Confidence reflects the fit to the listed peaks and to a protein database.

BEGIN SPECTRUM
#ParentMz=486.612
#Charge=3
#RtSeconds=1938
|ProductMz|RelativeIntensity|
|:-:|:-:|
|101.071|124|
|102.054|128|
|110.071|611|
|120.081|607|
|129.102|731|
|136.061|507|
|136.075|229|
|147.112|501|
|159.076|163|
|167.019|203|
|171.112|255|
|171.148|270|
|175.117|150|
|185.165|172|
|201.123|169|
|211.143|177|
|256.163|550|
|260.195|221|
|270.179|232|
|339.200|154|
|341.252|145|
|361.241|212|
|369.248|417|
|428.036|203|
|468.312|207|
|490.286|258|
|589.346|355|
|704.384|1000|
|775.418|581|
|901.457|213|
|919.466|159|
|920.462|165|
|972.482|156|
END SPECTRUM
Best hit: IGVVVAGSADVETLK (near certain)
Modified residues: none; Calculated monoisotopic mass: 1456.8137 Da; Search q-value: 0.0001; Protein: Elongation factor Ts (tsf, Q9KPV3); Location: 150-164; Taxon: Vibrio cholerae; Neutral mass: 1456.814 Da
Peak annotations: 147.112 (y1), 260.195 (y2), 361.241 (y3), 490.286 (y4), 589.346 (y5), 704.384 (y6), 775.418 (y7), 919.466 (y9), 171.112 (b2), 270.179 (b3), 369.248 (b4), 468.312 (b5), 129.102 (y1-H2O), 901.457 (y9-H2O), 972.482 (y10-H2O), 341.252 (a4), 159.076 (SA internal), 256.163 (GVV internal), 102.054 (E immonium), 920.462 (y9 M+1)

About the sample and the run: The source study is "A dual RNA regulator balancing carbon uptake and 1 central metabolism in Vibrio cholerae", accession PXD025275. The sample was obtained from Vibrio cholerae O1 biovar El Tor str. N16961. Anti-FLAG co-immunoprecipitation from mid-log LB cultures; SP3 cleanup, reduction, alkylation, trypsin digestion; nanoLC on Acclaim PepMap C18 (50 cm) coupled to Q Exactive Plus; Proteome Discoverer SequestHT search. The proteins had been digested by trypsin. MS/MS on Q Exactive Plus, fragmentation by HCD.